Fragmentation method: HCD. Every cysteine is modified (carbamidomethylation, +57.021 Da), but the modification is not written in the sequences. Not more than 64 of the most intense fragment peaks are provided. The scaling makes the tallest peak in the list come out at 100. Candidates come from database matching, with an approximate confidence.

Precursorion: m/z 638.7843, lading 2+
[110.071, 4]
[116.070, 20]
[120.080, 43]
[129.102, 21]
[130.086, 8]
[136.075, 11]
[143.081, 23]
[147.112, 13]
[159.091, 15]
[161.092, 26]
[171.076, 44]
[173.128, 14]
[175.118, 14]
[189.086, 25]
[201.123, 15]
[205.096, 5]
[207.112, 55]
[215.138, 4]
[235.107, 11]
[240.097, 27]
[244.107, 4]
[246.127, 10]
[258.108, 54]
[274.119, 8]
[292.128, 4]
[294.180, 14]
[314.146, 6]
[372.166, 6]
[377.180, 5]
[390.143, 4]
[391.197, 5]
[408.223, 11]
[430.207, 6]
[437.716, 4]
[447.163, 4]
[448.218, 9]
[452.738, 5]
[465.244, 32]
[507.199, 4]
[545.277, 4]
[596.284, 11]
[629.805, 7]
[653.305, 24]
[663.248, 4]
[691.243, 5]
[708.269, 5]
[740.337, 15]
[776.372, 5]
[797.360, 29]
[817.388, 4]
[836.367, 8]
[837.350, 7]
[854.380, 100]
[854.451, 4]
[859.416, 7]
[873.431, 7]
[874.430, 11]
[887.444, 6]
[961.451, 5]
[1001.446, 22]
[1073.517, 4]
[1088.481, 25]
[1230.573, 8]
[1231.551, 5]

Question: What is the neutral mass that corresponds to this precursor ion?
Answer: 1275.554 Da, from (m/z − 1.00728) × 2.

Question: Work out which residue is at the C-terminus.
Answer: Lysine, written K.

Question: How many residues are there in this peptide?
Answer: Length: 13 residues.

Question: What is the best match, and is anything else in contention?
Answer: STSFGGSGMGNFK
ID confidence: 0.99

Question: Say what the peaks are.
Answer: y1 = 147.112 | y2 = 294.180 | y3 = 408.223 | y4 = 465.244 | y5 = 596.284 | y6 = 653.305 | y7 = 740.337 | y8 = 797.360 | y9 = 854.380 | y10 = 1001.446 | y11 = 1088.481 | b2 = 189.086 | y1-H2O = 129.102 | y1-NH3 = 130.086 | y3-NH3 = 391.197 | y4-NH3 = 448.218 | y9-H2O = 836.367 | y9-NH3 = 837.350 | b2-H2O = 171.076 | b3-H2O = 258.108 | a2 = 161.092 | internal-FG = 205.096 | internal-SF-CO = 207.112 | internal-SF = 235.107 | internal-SFG-H2O = 274.119 | internal-SFG = 292.128 | imm. F = 120.080

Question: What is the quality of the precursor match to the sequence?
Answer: The deviation from the calculated m/z of 638.7850 is -1.0 ppm.

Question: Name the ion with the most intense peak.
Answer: m/z 854.380 is assigned as y9, that is, the last 9 residues (GGSGMGNFK), charge 1+.